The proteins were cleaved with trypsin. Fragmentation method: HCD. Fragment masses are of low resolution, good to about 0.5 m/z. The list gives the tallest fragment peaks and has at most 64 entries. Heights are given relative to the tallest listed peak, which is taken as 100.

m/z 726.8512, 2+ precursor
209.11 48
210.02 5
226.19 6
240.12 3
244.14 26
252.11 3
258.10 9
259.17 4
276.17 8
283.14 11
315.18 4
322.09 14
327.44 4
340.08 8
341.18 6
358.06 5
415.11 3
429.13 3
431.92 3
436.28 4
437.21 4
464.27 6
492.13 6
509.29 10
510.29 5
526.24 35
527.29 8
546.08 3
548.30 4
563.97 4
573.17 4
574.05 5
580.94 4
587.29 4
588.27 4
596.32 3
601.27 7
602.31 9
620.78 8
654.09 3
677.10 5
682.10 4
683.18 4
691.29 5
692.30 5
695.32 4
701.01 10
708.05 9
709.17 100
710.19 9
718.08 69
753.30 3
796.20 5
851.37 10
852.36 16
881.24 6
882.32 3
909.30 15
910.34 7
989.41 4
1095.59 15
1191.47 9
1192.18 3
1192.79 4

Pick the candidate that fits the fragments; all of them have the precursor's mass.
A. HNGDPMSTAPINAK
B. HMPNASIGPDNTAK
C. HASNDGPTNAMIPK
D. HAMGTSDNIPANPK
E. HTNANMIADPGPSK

Option D: HAMGTSDNIPANPK. Count the b and y ions that match: 5 for A, 3 for B, 7 for C, 11 for D and 1 for E.

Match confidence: high
Peaks accounted for: 209.11 (b2), 226.19 (y2-H2O), 244.14 (y2), 322.09 (b3-H2O), 340.08 (b3), 358.06 (y3), 429.13 (y4), 509.29 (y5-NH3), 526.24 (y5), 527.29 (y5 iso1), 718.08 (precursor-H2O^2), 796.20 (b8-H2O), 851.37 (y8-NH3), 909.30 (b9-H2O), 1095.59 (b11 or y11-H2O), 1191.47 (b12-H2O)